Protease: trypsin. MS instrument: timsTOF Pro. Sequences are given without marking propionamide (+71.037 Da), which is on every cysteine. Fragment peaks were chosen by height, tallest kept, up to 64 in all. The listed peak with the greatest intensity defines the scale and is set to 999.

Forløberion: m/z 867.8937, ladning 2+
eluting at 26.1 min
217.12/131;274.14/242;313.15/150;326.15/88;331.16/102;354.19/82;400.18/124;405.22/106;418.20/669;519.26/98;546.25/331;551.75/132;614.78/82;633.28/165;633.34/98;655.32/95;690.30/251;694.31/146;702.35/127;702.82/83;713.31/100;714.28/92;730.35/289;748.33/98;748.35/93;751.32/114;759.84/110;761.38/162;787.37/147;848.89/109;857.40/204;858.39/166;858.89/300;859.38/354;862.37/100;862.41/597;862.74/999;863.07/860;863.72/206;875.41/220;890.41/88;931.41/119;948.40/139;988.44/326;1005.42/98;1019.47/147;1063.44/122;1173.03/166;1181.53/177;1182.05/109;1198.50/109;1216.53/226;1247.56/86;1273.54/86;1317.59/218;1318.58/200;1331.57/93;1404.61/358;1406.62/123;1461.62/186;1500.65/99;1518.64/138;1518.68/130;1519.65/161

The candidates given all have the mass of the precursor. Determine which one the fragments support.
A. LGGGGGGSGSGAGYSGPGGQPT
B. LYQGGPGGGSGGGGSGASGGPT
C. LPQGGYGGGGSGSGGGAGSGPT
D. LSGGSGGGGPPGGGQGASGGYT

LYQGGPGGGSGGGGSGASGGPT (B). Number of matched b and y ions: 2 for A, 21 for B, 13 for C and 0 for D.

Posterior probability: 99%
Peak labels: 418.20 (y5), 1404.61 (b18), 859.38 (prec-17(2+)), 546.25 (y7), 988.44 (b12), 858.89 (prec-18(2+)), 730.35 (b8), 690.30 (y9), 274.14 (y3), 1216.53 (y17), 1317.59 (b17), 1461.62 (b19), 633.28 (y8), 1519.65 (b20 isotope), 313.15 (y4-18), 787.37 (b9), 948.40 (y13), 1518.64 (b20), 217.12 (y2), 400.18 (y5-18), 931.41 (b11), 1198.50 (y17-18), 405.22 (b3), 331.16 (y4), 1500.65 (b20-18), 519.26 (b5), 1005.42 (y14), 655.32 (b7-18), 1273.54 (y18)